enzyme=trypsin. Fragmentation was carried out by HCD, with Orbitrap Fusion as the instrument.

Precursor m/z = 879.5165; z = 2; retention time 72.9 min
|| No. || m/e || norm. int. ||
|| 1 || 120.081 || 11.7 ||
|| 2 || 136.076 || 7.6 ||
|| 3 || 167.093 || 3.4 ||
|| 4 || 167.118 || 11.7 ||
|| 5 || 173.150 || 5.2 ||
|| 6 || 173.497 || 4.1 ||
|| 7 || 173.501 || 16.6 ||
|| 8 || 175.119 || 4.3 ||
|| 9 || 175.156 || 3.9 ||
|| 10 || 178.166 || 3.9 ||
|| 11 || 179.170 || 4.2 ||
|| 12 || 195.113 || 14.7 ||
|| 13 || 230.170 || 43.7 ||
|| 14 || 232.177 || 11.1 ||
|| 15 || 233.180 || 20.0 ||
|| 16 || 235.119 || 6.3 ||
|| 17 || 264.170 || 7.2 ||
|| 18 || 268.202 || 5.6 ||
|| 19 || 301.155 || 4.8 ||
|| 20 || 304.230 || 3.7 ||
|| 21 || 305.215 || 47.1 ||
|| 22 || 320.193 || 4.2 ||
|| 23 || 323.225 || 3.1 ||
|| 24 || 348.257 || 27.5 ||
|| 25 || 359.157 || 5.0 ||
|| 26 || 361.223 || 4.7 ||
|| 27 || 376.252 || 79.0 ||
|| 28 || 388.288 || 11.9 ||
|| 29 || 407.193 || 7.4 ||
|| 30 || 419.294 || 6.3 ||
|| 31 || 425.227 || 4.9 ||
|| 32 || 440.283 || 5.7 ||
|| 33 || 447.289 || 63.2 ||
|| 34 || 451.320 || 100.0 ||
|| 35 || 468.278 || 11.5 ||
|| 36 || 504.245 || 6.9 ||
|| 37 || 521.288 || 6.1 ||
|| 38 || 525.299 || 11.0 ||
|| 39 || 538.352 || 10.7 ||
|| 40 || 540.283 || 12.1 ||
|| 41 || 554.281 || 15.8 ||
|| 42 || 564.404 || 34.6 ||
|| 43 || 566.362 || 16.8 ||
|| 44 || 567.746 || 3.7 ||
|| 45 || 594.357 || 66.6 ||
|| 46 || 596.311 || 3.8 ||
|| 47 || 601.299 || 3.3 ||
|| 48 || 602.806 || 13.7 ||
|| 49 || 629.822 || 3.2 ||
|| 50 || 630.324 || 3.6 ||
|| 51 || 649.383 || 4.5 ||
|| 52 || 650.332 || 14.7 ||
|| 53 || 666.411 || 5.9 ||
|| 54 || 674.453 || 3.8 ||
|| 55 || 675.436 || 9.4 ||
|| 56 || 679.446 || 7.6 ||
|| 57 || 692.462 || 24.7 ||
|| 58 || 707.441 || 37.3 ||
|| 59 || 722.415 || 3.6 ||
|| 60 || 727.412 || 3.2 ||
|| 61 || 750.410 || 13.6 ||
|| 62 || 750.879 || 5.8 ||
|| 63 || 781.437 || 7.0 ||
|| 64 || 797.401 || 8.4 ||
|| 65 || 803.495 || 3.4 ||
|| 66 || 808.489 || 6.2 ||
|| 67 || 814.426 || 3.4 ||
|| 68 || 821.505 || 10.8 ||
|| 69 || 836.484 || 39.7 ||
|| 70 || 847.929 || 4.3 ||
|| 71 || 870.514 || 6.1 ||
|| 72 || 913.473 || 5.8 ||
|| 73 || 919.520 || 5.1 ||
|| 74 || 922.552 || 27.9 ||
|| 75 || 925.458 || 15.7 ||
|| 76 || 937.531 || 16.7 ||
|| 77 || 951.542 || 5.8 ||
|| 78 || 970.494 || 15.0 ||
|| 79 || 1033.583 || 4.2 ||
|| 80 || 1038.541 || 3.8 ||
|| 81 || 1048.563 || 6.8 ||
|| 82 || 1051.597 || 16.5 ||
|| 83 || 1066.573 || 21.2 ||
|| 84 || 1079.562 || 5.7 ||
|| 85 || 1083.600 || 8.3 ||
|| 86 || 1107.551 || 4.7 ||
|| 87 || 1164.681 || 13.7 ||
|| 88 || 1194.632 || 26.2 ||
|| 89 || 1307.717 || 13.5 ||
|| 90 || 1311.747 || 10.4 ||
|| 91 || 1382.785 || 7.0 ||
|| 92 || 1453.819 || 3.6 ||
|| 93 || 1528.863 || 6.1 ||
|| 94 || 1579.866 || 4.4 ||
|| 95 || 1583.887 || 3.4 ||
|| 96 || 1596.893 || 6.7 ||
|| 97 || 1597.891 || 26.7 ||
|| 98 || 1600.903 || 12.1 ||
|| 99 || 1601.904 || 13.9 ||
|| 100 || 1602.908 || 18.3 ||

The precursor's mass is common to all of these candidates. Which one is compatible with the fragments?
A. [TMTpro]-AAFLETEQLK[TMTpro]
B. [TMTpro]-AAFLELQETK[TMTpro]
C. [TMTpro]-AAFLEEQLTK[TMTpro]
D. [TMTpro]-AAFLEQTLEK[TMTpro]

Answer: A
For the b and y ions, the match counts are 18 for A, 12 for B, 12 for C and 12 for D.

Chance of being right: 0.99
Assigned peaks:
imm F	120.081
tag ion	305.215
a1	348.257
int. TEQ	359.157
b1	376.252
a2	419.294
b2	447.289
y1	451.320
y2	564.404
a3	566.362
b3	594.357
y3-H2O	674.453
y3-NH3	675.436
a4	679.446
y3	692.462
b4	707.441
y4-H2O	803.495
a5	808.489
y4	821.505
b5	836.484
p-H2O++	870.514
b6-H2O	919.520
y5	922.552
b6	937.531
y6-H2O	1033.583
b7-H2O	1048.563
y6	1051.597
b7	1066.573
y7	1164.681
b8	1194.632
b9	1307.717
y8	1311.747
y9	1382.785